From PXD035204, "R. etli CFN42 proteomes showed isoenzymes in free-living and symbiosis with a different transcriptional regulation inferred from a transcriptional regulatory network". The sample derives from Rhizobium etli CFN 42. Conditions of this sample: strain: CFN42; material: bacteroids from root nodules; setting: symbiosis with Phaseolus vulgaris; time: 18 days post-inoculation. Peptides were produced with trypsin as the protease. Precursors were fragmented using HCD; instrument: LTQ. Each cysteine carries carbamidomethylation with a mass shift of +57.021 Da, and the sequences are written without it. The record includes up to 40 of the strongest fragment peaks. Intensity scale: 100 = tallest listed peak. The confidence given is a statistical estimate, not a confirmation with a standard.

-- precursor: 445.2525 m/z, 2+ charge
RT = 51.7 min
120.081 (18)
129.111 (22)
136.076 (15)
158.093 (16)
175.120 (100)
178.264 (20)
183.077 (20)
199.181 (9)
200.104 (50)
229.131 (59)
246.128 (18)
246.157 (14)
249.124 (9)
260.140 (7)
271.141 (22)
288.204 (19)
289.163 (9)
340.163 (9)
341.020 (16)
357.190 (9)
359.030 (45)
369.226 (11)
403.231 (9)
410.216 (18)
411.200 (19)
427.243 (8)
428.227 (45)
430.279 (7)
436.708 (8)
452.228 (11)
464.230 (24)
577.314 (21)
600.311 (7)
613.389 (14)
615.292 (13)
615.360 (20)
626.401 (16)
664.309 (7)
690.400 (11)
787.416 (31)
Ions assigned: 158.093 [y1-NH3] | 175.120 [y1] | 183.077 [b2-NH3] | 200.104 [b2] | 229.131 [y2-NH3] | 246.157 [y2] | 289.163 [y5²⁺] | 430.279 [y4] | 577.314 [y5] | 626.401 [y6-CH4SO] | 690.400 [y6]
Hits: {"AQLM(+15.99)ALAR": "99%"}
Calculated monoisotopic mass: 888.4851 Da; Precursor mass error: +6.0 ppm; Share of listed intensity explained: 40%; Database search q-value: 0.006; Protein: Chaperone protein HtpG (htpG, Q2JZH2); Neutral mass: 888.490 Da